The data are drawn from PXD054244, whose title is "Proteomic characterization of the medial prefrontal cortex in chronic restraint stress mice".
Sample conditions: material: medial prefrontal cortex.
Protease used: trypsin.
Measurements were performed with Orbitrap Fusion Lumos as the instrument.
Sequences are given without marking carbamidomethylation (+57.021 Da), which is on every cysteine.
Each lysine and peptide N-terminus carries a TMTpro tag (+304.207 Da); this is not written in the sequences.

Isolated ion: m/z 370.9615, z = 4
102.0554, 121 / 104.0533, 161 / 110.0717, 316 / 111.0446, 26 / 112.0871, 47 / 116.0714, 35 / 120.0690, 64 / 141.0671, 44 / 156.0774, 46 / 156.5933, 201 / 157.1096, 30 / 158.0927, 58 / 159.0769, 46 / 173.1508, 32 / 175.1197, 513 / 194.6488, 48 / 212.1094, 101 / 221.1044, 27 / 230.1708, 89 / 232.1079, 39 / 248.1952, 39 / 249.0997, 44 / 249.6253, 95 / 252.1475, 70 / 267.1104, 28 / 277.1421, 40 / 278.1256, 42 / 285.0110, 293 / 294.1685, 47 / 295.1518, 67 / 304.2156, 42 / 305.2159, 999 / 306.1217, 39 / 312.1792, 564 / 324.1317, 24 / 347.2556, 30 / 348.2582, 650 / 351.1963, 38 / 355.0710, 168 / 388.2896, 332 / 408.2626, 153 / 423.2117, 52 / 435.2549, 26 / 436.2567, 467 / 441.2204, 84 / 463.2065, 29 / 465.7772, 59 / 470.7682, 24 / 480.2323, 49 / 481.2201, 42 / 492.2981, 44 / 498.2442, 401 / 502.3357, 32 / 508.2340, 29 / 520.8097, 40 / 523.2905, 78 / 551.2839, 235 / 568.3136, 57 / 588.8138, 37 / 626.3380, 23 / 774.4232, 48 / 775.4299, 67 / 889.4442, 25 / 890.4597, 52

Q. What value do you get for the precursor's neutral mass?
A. That works out to 1479.817 Da: (m/z − 1.00728) × 4.

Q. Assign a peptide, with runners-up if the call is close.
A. MDKGEHR
P(correct): 99%
Close rivals: none found

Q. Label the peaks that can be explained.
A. 175.1197 y1; 312.1792 y2; 156.5933 y2²⁺; 441.2204 y3; 498.2442 y4; 249.6253 y4²⁺; 465.7772 y5²⁺; 523.2905 y6²⁺; 436.2567 b1; 551.2839 b2; 492.2981 b3²⁺; 520.8097 b4²⁺; 157.1096 y1-H2O; 158.0927 y1-NH3; 294.1685 y2-H2O; 295.1518 y2-NH3; 423.2117 y3-H2O; 212.1094 y3-H2O²⁺; 480.2323 y4-H2O; 481.2201 y4-NH3; 408.2626 a1; 249.0997 internal-EH-H2O; 267.1104 internal-EH; 306.1217 internal-GEH-H2O; 324.1317 internal-GEH; 102.0554 imm. E; 104.0533 imm. M; 110.0717 imm. H; 112.0871 imm. R-NH3; 305.2159 intact tag

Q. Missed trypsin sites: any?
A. Yes, 1: after K3.

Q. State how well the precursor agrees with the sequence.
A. The calculated m/z equals 370.9601; accordingly, the error equals +3.8 ppm.

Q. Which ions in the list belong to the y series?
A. y1, y2, y3, y4, y5 and y6.